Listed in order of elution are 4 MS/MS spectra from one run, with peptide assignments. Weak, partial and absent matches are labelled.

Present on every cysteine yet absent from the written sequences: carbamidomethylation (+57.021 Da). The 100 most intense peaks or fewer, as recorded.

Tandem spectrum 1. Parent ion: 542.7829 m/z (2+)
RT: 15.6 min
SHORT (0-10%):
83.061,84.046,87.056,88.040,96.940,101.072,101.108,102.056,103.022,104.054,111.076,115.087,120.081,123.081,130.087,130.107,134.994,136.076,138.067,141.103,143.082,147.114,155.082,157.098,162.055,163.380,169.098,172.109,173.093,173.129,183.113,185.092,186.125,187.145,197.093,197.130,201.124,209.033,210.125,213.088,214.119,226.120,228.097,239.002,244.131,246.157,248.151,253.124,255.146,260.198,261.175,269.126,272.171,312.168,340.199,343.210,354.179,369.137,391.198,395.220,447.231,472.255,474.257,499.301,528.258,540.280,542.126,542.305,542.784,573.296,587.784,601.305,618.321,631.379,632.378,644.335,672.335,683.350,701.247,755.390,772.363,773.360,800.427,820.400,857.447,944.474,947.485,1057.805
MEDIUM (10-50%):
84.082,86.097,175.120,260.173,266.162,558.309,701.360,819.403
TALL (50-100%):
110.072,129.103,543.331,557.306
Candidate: HKFDPAE(+14.02)AR
Match probability: 75%
Not ruled out: HKFDPAEAR(+14.02), probability 5%
These differ only in where the modification sits.
Labelled peaks for the leading candidate: y(1) +R (175.120), y(2) +A (246.157), y(5) +PAE(+14.02) (557.306), y(6) +D (672.335), y(7) +F (819.403), y(8)++ +K (474.257), b(2) +HK (266.162), b(4) +FD (528.258), y(5)-NH3 (540.280), b(2)-H2O (248.151), b(3)-H2O (395.220), precursor++ (542.784), internal KFD (391.198), imm(K-NH3) (84.082), imm(D) (88.040), imm(K) (101.108), imm(H) (110.072), imm(F) (120.081), imm(H) iso1 (111.076), y(5) iso1 (558.309), y(7) iso1 (820.400)

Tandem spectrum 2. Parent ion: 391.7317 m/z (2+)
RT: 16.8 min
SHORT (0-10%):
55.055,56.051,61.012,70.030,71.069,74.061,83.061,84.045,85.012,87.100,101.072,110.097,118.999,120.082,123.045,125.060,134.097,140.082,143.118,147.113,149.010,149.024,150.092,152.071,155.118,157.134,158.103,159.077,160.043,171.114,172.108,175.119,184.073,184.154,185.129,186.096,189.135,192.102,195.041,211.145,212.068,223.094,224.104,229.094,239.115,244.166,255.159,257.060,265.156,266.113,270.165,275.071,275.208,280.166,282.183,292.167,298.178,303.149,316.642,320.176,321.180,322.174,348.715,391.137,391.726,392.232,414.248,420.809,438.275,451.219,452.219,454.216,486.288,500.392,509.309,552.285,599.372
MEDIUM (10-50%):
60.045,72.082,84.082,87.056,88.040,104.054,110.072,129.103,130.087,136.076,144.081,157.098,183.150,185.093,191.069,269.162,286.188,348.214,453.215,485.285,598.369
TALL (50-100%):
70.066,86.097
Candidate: SPLAQPR(+14.02)
Match probability: 90%
Modified residues: methylation on R7
Chemical formula: C34H59N11O10
Residues the ladder does not order: none
Labelled peaks: y(1) +R(+14.02) (189.135), y(2) +P (286.188), y(3) +Q (414.248), y(4) +A (485.285), y(5) +L (598.369), y(6)++ +P (348.214), b(2) +SP (185.093), b(3) +L (298.178), y(1)-NH3 (172.108), y(2)-NH3 (269.162), b(3)-H2O (280.166), a(1) (60.045), a(2) (157.098), internal LA-CO (157.134), internal PL-CO (183.150), internal LA (185.129), internal PL (211.145), internal PLA (282.183), imm(P) (70.066), imm(Q-NH3) (84.045), imm(L/I) (86.097), imm(Q) (101.072), imm(P) iso1 (71.069), imm(L/I) iso1 (87.100), a(2) iso1 (158.103), internal PL-CO iso1 (184.154), b(2) iso1 (186.096), y(2)-NH3 iso1 (270.165), y(6)++ iso1 (348.715), y(4) iso1 (486.288), y(5) iso1 (599.372)

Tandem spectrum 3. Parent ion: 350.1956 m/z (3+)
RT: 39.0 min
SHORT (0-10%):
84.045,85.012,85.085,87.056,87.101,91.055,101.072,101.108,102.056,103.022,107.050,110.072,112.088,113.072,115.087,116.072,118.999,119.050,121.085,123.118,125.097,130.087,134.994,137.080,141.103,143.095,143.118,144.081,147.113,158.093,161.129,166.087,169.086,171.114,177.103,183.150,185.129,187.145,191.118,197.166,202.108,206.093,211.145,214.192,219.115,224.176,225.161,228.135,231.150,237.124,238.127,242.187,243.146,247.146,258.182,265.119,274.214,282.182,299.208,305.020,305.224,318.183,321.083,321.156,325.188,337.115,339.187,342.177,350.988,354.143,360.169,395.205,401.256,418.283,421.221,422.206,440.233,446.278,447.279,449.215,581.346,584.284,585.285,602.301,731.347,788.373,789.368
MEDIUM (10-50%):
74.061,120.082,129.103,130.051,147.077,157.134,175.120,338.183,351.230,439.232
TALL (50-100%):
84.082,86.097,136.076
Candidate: KLGFYTYR via the M+1 peak
Match probability: 99%
Modified residues: none
Chemical formula: C51H74N12O12
Residues the ladder does not order: K1-L2
Labelled peaks: y(1) +R (175.120), y(2) +Y (338.183), y(3) +T (439.232), y(4) +Y (602.301), b(2) +KL (242.187), b(3) +G (299.208), b(4) +F (446.278), y(1)-NH3 (158.093), y(2)-NH3 (321.156), y(3)-H2O (421.221), y(3)-NH3 (422.206), y(4)-H2O (584.284), y(6)-H2O (788.373), b(2)-H2O (224.176), b(2)-NH3 (225.161), b(3)-NH3 (282.182), b(3)-H2O++ (141.103), a(1) (101.108), a(2) (214.192), a(4) (418.283), internal LG-CO (143.118), internal LG (171.114), internal YT-CO (237.124), internal YT (265.119), internal LGF (318.183), imm(T) (74.061), imm(K-NH3) (84.082), imm(L/I) (86.097), imm(R-NH3) (112.088), imm(F) (120.082), imm(Y) (136.076), imm(K-NH3) iso1 (85.085), imm(L/I) iso1 (87.101), imm(F) iso1 (121.085), imm(Y) iso1 (137.080), internal YT-CO iso1 (238.127), y(2) iso1 (339.187), y(3) iso1 (440.233), b(4) iso1 (447.279), y(4)-H2O iso1 (585.285)

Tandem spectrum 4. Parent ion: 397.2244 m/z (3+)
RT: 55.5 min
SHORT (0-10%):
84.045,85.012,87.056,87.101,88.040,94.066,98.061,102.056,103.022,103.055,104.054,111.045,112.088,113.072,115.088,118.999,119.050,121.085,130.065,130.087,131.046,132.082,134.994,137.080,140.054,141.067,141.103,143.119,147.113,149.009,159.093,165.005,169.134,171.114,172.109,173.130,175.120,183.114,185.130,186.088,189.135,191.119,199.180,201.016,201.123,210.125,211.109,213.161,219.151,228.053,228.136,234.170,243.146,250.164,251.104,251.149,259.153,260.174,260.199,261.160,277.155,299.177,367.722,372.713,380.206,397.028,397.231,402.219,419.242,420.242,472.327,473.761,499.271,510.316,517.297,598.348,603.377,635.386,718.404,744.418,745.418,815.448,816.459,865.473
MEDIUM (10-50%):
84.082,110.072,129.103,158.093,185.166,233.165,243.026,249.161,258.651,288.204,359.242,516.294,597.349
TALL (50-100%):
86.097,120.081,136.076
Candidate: FLNAFSLHAR(+14.02)
Match probability: 70%
Labelled peaks: y(1) +R(+14.02) (189.135), y(2) +A (260.174), y(4) +LH (510.316), y(5) +S (597.349), y(5)++ (299.177), y(6) +F (744.418), y(6)++ (372.713), y(7) +A (815.448), b(2) +FL (261.160), y(1)-NH3 (172.109), y(3)-NH3 (380.206), b(2)-H2O (243.146), a(2) (233.165), internal NA-CO (158.093), internal SL-CO (173.130), internal SL-H2O (183.114), internal NA (186.088), internal SL (201.123), internal LN (228.136), internal LH (251.149), imm(L/I) (86.097), imm(N) (87.056), imm(H) (110.072), imm(F) (120.081), imm(L/I) iso1 (87.101), imm(F) iso1 (121.085), a(2) iso1 (234.170), y(5) iso1 (598.348), y(6) iso1 (745.418), y(7) iso1 (816.459)

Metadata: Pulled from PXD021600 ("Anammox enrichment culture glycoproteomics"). The study covers Candidatus Kuenenia stuttgartensis and Candidatus Brocadia sapporoensis. Recorded for this sample: material: enrichment culture biomass. Digestion protease: trypsin. Data were collected with HCD fragmentation on Q Exactive.